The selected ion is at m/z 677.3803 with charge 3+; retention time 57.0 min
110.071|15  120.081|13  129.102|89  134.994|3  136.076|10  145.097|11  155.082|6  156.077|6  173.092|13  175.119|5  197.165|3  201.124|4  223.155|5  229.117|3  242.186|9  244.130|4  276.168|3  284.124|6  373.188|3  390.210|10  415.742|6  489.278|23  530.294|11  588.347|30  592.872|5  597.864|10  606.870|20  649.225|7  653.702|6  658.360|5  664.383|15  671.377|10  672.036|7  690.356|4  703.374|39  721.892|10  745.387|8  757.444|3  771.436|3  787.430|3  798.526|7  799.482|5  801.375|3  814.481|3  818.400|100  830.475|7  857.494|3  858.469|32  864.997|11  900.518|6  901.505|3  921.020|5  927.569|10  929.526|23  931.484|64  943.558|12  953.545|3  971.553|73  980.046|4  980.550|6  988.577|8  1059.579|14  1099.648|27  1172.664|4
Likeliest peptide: ATETVRSILKIDDVVNTR (prob. 0.99)
PTMs: none; Molecular formula: C86H152N26O30; Calculated mass: 2029.1168 Da; Intensity explained: 73%; Protein: T-complex protein 1 subunit delta (CCT4, P50991); Residues: 522-539; Neutral mass: 2029.119 Da
Ion assignments: 145.097 is a2, 155.082 is b2-H2O, 173.092 is b2, 175.119 is y1, 201.124 is internal-TV, 229.117 is internal-ID, 242.186 is internal-LK, 276.168 is y2, 284.124 is b3-H2O, 390.210 is y3, 489.278 is y4, 530.294 is y9++, 588.347 is y5, 597.864 is b11-H2O++, 606.870 is b11++, 653.702 is y17+++, 664.383 is b12++, 671.377 is precursor-H2O+++, 703.374 is y6, 721.892 is b13++, 745.387 is b7, 771.436 is b14++, 801.375 is y7-NH3, 814.481 is y14++, 818.400 is y7, 830.475 is a8, 858.469 is b8, 864.997 is y15++, 921.020 is y16-NH3++, 929.526 is y16++, 931.484 is y8, 943.558 is a9, 953.545 is b9-H2O, 971.553 is b9, 980.046 is y17++, 980.550 is y17++ M+1, 1059.579 is y9, 1099.648 is b10, 1172.664 is y10

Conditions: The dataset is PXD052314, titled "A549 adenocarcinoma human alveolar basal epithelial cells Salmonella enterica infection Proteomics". The study covers Escherichia coli and Homo sapiens. The sample: strain: A549; material: cells. No enzymatic digestion preceded the measurement of these peptides. Instrument and fragmentation method: Orbitrap Exploris 480, HCD.